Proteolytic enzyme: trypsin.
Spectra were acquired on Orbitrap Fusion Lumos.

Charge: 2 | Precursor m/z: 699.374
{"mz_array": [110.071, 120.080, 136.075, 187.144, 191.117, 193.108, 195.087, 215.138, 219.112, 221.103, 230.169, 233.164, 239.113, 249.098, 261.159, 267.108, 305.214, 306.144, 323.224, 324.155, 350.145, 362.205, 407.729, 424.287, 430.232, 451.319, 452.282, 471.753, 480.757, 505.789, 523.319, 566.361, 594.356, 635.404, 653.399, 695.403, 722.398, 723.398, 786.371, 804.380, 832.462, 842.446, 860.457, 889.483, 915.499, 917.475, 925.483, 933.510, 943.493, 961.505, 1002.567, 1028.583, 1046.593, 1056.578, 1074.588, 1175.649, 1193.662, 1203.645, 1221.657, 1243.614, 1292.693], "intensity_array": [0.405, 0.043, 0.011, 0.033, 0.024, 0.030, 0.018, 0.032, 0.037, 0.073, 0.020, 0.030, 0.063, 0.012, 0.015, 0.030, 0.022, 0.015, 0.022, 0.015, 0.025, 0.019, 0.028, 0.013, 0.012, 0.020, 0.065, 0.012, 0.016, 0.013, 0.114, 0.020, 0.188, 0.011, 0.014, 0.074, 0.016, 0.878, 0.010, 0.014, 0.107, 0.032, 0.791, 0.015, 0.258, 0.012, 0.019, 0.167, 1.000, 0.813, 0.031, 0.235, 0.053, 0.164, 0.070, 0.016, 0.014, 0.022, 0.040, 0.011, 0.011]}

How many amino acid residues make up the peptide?
Its length is 10 residues.

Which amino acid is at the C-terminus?
The residue is serine (S).

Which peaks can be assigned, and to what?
{"imm H": 110.07, "imm F": 120.08, "internal TI-CO": 187.14, "internal FA-CO": 191.12, "internal TI": 215.14, "internal FA": 219.11, "internal HT-H2O": 221.10, "internal IF-CO": 233.16, "internal HT": 239.11, "internal EH-H2O": 249.10, "internal IF": 261.16, "internal EH": 267.11, "whole tag": 305.21, "y3-H2O+": 306.14, "y3+": 324.16, "internal TIF": 362.21, "a1+": 424.29, "b1+": 452.28, "b2+": 523.32, "a3+": 566.36, "b3+": 594.36, "a4+": 695.40, "b4+": 723.40, "y7-H2O+": 786.37, "y7+": 804.38, "a5+": 832.46, "b5-H2O+": 842.45, "b5+": 860.46, "a6+": 933.51, "b6-H2O+": 943.49, "b6+": 961.51, "a7+": 1046.59, "b7-H2O+": 1056.58, "b7+": 1074.59, "a8+": 1193.66, "b8-H2O+": 1203.65, "b8+": 1221.66, "b9+": 1292.69}

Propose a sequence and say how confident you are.
[+304.2071]-FAAEHTIFAS, 99%

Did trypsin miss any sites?
It has none.

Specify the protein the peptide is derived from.
Hydroxyacyl-coenzyme A dehydrogenase, mitochondrial (Hadh, Q61425), residues 137 to 146.

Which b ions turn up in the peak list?
b1, b2, b3, b4, b5, b6, b7, b8 and b9.

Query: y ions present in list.
y3 and y7.